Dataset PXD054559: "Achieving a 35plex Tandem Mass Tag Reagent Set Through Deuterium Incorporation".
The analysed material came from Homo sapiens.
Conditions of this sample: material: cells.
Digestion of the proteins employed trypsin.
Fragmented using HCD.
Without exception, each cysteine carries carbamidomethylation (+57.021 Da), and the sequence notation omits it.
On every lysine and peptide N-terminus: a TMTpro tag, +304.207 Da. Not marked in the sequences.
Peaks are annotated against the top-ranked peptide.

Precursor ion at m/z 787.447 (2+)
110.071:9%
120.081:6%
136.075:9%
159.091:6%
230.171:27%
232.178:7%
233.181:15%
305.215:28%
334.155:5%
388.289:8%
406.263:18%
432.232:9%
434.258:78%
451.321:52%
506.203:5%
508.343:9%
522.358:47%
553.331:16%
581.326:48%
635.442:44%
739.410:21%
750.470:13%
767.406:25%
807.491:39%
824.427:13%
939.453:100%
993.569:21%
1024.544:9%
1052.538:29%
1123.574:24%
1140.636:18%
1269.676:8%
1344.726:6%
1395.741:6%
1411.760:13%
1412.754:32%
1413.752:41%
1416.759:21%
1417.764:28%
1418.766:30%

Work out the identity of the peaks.
120.081: Imm-F
159.091: Imm-W
305.215: whole tag
334.155: internal-FW
406.263: a1+
434.258: b1+
451.321: y1+
506.203: internal-FWGD
522.358: y2+
553.331: a2+
581.326: b2+
635.442: y3+
739.410: a3+
750.470: y4+
767.406: b3+
807.491: y5+
824.427: b4+
939.453: b5+
993.569: y6+
1024.544: a6+
1052.538: b6+
1123.574: b7+
1140.636: y7+

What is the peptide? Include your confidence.
1. EFWGDIAK, 99%

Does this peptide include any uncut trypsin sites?
None were missed.